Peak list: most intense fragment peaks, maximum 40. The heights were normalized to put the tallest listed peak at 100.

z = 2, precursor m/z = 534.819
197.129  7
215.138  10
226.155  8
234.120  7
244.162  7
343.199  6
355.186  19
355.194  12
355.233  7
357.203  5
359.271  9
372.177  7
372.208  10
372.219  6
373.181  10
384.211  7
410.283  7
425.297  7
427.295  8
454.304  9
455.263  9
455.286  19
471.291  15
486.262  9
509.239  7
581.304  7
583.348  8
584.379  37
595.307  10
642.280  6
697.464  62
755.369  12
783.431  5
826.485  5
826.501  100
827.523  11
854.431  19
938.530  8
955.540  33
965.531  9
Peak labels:
ion	m/z
y2	244.162
y3	372.219
y4	471.291
y5	584.379
y6	697.464
y7	826.501
y8	955.540
b3	372.177
y2-18	226.155
y3-17	355.194
y8-17	938.530
a2	215.138
LLVQ internal	454.304
ELLV internal	455.286
Best candidate: LEELLVQPK
Confidence: 99%
Chemical formula: C49H85N11O15 | Monoisotopic mass: 1067.6227 Da | Explained intensity: 60% | Protein match: DUF58 domain-containing protein (BKM63_07700, A0A1J7BVN9) | Organism: Flavobacterium johnsoniae | Order not fixed by the main ion series: P8-K9

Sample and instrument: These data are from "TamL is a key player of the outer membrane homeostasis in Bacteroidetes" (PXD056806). Species of origin: Flavobacterium johnsoniae. Recorded for this sample: medium: CYE medium. Cleaved with trypsin. The peptides were measured on timsTOF Pro.